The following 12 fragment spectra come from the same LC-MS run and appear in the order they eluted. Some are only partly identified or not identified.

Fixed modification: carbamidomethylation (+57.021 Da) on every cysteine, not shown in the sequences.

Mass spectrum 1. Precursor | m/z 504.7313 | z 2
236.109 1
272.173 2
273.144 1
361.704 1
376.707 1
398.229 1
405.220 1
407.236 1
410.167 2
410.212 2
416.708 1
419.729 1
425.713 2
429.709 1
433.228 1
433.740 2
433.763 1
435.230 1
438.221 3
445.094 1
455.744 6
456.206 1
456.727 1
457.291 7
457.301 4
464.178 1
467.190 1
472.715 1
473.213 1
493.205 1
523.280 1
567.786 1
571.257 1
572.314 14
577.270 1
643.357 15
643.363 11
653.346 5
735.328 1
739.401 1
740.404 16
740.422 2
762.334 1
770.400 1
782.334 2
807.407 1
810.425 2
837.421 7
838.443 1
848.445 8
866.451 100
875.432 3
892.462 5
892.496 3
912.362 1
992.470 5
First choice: TS[+79.9663]PADGKPR (highly likely); else T[+79.9663]SPADGKPR (less likely)
From protein: Ankyrin-3 (ANK3, Q12955)
Protein positions: 4332-4340
Organism: Homo sapiens
Fragment assignments under the best match:
mz,ion
272.17,y2
361.70,y7-H2O²⁺
405.22,y8-H3PO4²⁺
455.74,prec-H3PO4²⁺
457.29,y4
572.31,y5
643.36,y6
740.40,y7

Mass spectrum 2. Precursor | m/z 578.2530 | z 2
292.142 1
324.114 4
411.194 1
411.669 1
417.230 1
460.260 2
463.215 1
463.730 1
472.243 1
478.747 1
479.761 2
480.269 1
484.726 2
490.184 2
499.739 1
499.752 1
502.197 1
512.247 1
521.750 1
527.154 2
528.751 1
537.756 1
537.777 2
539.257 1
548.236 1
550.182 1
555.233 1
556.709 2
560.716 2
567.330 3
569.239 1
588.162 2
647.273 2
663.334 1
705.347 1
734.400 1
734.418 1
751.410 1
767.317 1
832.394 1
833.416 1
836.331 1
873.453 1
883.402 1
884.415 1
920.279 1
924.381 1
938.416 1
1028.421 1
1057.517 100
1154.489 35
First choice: S[+79.9663]REYEHVR (highly likely)
From protein: Serine/threonine-protein kinase 10 (STK10, O94804)
Protein positions: 20-27
Organism: Homo sapiens
Fragment assignments:
mz,ion
569.24,prec-H2O²⁺
647.27,b5-H3PO4
832.39,y6
883.40,b7-H3PO4

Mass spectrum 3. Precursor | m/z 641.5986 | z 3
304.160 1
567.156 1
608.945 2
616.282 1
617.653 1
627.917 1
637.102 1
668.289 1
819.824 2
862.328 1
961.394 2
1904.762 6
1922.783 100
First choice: ERDQGGFGDRNEY[+79.9663]GSR (about even); else ERDQGGFGDRNEYGS[+79.9663]R (less likely)
Fragment assignments under the best match:
mz,ion
608.95,prec-H3PO4³⁺
961.39,y7
1922.78,prec

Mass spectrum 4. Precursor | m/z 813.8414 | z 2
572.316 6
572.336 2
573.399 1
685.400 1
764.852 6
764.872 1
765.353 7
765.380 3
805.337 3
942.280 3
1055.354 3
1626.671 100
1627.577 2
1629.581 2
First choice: AKDDDDS[+79.9663]DIPTAQR (about even)
Fragment assignments:
mz,ion
572.32,y5
685.40,y6
764.85,prec-H3PO4²⁺
765.35,prec-H3PO4²⁺+i
805.34,prec-NH3²⁺
942.28,b8
1055.35,b9
1626.67,prec

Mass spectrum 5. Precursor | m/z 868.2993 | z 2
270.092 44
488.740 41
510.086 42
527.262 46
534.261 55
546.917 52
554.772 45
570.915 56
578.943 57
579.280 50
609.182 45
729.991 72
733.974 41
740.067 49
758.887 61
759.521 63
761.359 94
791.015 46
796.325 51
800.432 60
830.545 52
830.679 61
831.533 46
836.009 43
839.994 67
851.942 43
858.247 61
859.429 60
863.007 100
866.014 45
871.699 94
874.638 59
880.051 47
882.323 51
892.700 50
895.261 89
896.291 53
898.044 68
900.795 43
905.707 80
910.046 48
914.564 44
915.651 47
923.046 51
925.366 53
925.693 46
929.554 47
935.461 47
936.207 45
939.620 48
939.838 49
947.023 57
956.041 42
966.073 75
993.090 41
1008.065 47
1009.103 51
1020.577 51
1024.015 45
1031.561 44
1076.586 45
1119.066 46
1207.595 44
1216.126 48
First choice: ES[+79.9663]LKEEDESDDDNM (about even)
Fragment assignments:
mz,ion
609.18,y5
796.33,b6

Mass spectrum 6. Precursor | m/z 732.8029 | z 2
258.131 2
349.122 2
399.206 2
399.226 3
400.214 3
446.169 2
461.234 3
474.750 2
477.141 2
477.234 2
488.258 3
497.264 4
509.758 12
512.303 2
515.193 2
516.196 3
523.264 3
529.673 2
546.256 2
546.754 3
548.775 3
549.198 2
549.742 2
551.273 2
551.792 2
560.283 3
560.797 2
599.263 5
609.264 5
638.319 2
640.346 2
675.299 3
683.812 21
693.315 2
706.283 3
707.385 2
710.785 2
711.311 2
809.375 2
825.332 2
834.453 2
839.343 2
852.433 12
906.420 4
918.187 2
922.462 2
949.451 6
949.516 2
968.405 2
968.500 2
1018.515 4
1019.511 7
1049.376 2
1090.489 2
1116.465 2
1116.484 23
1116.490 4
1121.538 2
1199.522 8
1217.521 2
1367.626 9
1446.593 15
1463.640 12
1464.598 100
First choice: SCTPS[+79.9663]PDQISHR (almost certain)
From protein: Zinc finger CCCH-type antiviral protein 1 (ZC3HAV1, Q7Z2W4)
Protein positions: 271-282
Organism: Homo sapiens
Fragment assignments:
mz,ion
349.12,b3
399.21,y3
446.17,b4
461.23,y8-H3PO4²⁺
509.76,y9-H3PO4²⁺
512.30,y4
515.19,b5-H3PO4
549.74,y9-H2O²⁺
560.28,y10-H3PO4²⁺
609.26,y10²⁺
640.35,y5
683.81,prec-H3PO4²⁺
852.43,y7
968.41,b9-H3PO4
1018.52,y9-H3PO4
1049.38,b9-NH3
1116.48,y9
1199.52,y10-H2O
1217.52,y10
1464.60,prec

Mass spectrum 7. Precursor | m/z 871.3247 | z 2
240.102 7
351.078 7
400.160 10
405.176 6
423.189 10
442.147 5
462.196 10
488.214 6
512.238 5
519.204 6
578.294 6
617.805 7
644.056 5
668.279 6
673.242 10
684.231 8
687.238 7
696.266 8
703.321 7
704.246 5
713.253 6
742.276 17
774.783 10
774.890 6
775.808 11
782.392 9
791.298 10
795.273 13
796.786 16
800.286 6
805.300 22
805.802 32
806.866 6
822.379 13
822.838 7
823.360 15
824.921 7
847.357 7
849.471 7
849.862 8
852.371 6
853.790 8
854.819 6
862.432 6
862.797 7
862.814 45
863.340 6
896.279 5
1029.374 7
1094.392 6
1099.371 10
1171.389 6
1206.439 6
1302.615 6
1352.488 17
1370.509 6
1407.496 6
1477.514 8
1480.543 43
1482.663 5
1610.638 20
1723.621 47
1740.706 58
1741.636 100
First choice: TYASGYAHY[+79.9663]EEQEN (highly likely); else TYASGY[+79.9663]AHYEEQEN (less likely)
From protein: Zinc finger protein 330 (ZNF330, Q9Y3S2)
Protein positions: 307-320
Organism: Homo sapiens
Fragment assignments under the best match:
mz,ion
405.18,b4-H2O
423.19,b4
462.20,b5-H2O
519.20,y4
796.79,b13-NH3²⁺
805.30,b13²⁺
805.80,b13²⁺+i
862.81,prec-NH3²⁺
1094.39,b9
1099.37,y8
1352.49,b11
1477.51,y12
1480.54,b12
1741.64,prec

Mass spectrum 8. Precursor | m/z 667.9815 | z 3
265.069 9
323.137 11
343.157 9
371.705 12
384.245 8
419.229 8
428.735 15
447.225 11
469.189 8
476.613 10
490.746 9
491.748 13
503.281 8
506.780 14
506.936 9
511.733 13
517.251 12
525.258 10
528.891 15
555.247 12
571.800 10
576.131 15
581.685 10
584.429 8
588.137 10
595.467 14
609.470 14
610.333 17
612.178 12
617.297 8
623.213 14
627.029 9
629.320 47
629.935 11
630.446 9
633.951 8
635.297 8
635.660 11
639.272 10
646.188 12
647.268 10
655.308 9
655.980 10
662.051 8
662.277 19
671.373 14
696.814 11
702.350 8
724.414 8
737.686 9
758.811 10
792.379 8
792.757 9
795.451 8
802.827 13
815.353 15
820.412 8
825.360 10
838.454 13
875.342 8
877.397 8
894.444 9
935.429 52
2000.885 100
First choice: VRQPEGPESSPS[+79.9663]PAGAVEK (highly likely)
From protein: Killer cell lectin-like receptor subfamily G member 2 (KLRG2, A4D1S0)
Protein positions: 38-56
Organism: Homo sapiens
Fragment assignments:
mz,ion
419.23,y9-H3PO4²⁺
447.23,b8²⁺
490.75,b9²⁺
503.28,y5
511.73,y10²⁺
525.26,b10-H2O²⁺
555.25,y11²⁺
610.33,b5
617.30,b12-H3PO4²⁺
671.37,y7
696.81,y14²⁺
935.43,y9

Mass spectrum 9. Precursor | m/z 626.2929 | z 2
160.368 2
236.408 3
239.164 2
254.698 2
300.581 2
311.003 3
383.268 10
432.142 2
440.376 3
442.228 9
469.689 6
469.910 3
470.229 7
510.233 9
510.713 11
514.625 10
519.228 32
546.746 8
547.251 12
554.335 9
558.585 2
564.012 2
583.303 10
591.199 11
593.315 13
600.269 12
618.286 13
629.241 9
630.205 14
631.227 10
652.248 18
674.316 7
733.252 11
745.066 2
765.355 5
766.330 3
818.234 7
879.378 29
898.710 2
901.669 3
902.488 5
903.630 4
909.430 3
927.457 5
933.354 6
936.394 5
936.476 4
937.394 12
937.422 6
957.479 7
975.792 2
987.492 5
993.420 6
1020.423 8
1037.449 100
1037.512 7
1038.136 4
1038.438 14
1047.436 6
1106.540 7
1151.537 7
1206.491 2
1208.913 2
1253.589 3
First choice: TITGNIYY[+79.9663]AR (about even); else TITGNIY[+79.9663]YAR (less likely)
From protein: Protein FAM83D (FAM83D, Q9H4H8)
Protein positions: 223-232
Organism: Homo sapiens
Fragment assignments under the best match:
mz,ion
470.23,b5-NH3
510.71,y8-NH3²⁺
519.23,y8²⁺
583.30,b6-NH3
652.25,y4
879.38,y6
936.39,y7
1020.42,y8-NH3
1037.45,y8

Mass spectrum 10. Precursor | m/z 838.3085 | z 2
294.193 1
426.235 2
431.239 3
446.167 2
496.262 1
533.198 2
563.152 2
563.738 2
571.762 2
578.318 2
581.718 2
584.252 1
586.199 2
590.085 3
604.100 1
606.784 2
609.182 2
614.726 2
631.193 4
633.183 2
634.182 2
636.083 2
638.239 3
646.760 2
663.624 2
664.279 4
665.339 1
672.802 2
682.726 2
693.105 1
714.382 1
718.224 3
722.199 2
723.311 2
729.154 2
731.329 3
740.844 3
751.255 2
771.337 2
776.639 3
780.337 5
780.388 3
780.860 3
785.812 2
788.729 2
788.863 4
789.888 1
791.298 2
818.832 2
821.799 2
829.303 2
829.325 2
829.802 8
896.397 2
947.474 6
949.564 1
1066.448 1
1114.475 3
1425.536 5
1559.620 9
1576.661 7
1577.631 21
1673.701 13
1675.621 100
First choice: YSS[+79.9663]SGS[+79.9663]PANSFHFK (about even); else YSSS[+79.9663]GS[+79.9663]PANSFHFK (less likely)
From protein: Eukaryotic elongation factor 2 kinase (EEF2K, O00418)
Protein positions: 69-82
Organism: Homo sapiens
Fragment assignments under the best match:
mz,ion
431.24,y3
578.32,y4
664.28,y12-H3PO4²⁺
665.34,y5
682.73,b12-H2O²⁺
729.15,b6
829.30,prec-H2O²⁺
829.80,prec-NH3²⁺
947.47,y8
1114.48,y9
1425.54,y12
1675.62,prec

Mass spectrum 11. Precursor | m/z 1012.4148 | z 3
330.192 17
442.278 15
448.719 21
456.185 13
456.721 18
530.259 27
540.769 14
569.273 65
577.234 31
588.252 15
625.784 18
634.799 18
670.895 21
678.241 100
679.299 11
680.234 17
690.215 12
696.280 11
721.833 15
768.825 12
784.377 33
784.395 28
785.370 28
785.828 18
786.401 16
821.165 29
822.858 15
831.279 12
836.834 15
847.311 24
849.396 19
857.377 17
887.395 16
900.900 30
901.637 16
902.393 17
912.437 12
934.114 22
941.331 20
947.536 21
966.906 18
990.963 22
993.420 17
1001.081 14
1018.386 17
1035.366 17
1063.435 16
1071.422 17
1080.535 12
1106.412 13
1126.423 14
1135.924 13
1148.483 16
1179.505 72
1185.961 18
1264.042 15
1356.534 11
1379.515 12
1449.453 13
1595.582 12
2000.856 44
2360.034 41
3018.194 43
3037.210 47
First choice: TCETGEPMEAESGDTSSEGPAQVY[+79.9663]LPGR (highly likely)
From protein: Glutamate-rich WD repeat-containing protein 1 (GRWD1, Q9BQ67)
Protein positions: 10-37
Organism: Homo sapiens
Fragment assignments:
mz,ion
442.28,y4
456.72,y7²⁺
540.77,y9²⁺
569.27,y10²⁺
678.24,b6
784.38,y6
857.38,y16²⁺
900.90,y17²⁺
912.44,y7
1035.37,b9
1080.54,y9
1106.41,b10
1179.51,y22²⁺
1264.04,y24-NH3²⁺
1379.52,b13
1595.58,b15
2000.86,y19

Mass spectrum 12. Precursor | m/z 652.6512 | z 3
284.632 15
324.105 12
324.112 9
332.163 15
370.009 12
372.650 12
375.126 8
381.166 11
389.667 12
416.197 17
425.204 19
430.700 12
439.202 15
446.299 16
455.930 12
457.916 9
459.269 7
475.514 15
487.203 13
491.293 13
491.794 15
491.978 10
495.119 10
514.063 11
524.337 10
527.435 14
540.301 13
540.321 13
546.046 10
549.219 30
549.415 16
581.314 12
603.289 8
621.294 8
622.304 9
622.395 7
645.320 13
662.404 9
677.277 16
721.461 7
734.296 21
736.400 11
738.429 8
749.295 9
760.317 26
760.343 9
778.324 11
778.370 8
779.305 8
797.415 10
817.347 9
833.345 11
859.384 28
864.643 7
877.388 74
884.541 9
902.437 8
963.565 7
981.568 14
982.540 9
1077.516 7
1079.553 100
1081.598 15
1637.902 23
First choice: RS[+79.9663]PQQTVPYVVPLS[+79.9663]PK (almost certain)
From protein: Sex comb on midleg-like protein 2 (SCML2, Q9UQR0)
Protein positions: 498-513
Organism: Homo sapiens
Fragment assignments:
mz,ion
324.11,b2
389.67,b6²⁺
439.20,b7²⁺
491.29,y9-H3PO4²⁺
491.79,y9-H3PO4²⁺+i
549.22,b4
603.29,y5-H2O
621.29,y5
622.40,y6-H3PO4
677.28,b5
721.46,y7-H3PO4
760.32,b6-H2O
778.32,b6
859.38,b7-H2O
877.39,b7
884.54,y8-H3PO4
981.57,y9-H3PO4
1079.55,y9

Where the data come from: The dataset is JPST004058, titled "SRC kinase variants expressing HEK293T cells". Organism of origin: Homo sapiens. Recorded for this sample: strain: HEK293T; material: cell lysate; extract: TiO2 phosphopeptide enrichment. Enzyme used for proteolysis: trypsin.